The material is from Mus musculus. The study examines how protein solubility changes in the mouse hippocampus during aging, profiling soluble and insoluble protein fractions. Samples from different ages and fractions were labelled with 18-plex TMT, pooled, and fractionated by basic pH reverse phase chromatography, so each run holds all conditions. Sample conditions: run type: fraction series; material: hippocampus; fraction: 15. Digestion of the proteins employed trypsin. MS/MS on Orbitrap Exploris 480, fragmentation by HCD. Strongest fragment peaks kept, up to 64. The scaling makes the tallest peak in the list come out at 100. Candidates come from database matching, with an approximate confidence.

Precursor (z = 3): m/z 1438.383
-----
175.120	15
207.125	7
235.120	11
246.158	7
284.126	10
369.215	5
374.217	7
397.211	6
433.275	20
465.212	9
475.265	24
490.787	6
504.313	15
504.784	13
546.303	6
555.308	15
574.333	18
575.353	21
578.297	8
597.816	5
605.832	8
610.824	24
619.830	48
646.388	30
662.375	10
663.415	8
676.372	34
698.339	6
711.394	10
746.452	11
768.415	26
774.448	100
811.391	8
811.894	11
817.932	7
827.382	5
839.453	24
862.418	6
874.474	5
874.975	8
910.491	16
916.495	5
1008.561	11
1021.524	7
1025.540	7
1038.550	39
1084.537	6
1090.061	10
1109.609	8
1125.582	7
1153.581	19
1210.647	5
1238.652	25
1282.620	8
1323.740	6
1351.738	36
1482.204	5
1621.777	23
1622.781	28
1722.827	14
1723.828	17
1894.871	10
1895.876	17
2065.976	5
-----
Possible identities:
1) (+304.21)-QAAAQPHTEIPEGITAEEAGIGDTPNQEDQAAGHVTQAR, probability 99%
PTMs: a TMTpro tag on the N-terminus
Elemental formula: C174[13C]7H287N53[15N]2O67
Share of listed intensity explained: 88%
Bond coverage: 26 of 38
Protein: Isoform Tau-A of Microtubule-associated protein tau (Mapt, P10637-2)
Protein positions: 77-115
Neutral mass: 4312.127 Da
Stretches of unproven order: P6-H7, P11-G13, T15-I21, G22-D23, P25-Q27
Fragment ions: 774.448 is b5, 619.830 is b9++, 1038.550 is y10, 1351.738 is b10, 676.372 is b10++, 646.388 is b4, 1622.781 is y15 iso1, 768.415 is y7, 1238.652 is b9, 610.824 is b9-H2O++, 475.265 is y4, 839.453 is y8, 1621.777 is y15, 575.353 is b3, 433.275 is b1, 1153.581 is y11, 574.333 is y5, 1895.876 is y18 iso1, 1723.828 is y16 iso1, 910.491 is y9, 175.120 is y1, 504.313 is b2, 555.308 is b8++, 1722.827 is y16, 504.784 is b7++, 235.120 is int PH, 811.894 is y15++ iso1, 746.452 is a5, 1008.561 is b7, 711.394 is y6, 284.126 is int PEG, 1894.871 is y18, 465.212 is int PHTE, 578.297 is int PHTEI, 1109.609 is b8, 1282.620 is y12, 874.975 is b14++ iso1, 811.391 is y15++, 1021.524 is y10-NH3, 374.217 is y3, 246.158 is y2, 817.932 is b13++, 207.125 is int PH-CO, 546.303 is b8-H2O++, 397.211 is int IPEG, 1323.740 is a10, 874.474 is b14++